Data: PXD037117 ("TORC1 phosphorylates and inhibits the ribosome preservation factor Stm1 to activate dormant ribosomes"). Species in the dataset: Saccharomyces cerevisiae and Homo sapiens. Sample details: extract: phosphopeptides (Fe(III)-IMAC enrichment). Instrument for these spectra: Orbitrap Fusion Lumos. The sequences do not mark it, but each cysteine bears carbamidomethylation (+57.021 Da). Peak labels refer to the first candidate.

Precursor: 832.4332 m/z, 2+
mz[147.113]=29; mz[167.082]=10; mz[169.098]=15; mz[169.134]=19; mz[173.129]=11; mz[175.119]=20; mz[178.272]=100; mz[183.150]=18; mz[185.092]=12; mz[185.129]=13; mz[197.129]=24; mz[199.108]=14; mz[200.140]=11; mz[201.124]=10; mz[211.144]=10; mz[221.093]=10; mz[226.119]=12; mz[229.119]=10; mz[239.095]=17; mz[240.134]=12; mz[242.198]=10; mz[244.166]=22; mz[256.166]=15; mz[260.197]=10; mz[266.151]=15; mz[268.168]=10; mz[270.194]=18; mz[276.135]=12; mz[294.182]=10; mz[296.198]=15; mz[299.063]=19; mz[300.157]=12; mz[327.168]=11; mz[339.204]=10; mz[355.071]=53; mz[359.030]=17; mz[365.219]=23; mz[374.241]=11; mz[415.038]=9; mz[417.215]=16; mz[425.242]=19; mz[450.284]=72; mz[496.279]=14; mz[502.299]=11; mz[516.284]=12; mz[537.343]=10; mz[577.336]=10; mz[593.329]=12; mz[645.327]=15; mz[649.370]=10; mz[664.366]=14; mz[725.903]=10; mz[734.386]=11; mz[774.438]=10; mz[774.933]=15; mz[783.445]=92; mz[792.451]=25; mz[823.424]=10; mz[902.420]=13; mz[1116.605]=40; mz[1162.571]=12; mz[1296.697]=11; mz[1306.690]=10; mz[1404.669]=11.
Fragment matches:
- 147.113: y1
- 260.197: y2
- 374.241: y3
- 502.299: y4
- 649.370: y5
- 1116.605: y9
- 270.194: b2
- 902.420: b7
- 1162.571: b9
- 1404.669: b11
- 1296.697: y11-98
- 450.284: b4-98
- 1306.690: b11-98
- 242.198: a2
- 783.445: precursor-98^2
- 823.424: precursor-18^2
Putative peptide: RLPT[Phospho]PEQIFQNIK - almost certain, 99%
Modified residues: phosphorylation on T4; Elemental formula: C72H119N20O23P; Calculated monoisotopic mass: 1662.8495 Da; Mass error: +1.4 ppm; Intensity explained: 32%; Bonds covered: 8 of 12; Measured neutral mass: 1662.852 Da; Residues the ladder does not order: R1-L2, P3-T4, P5-Q7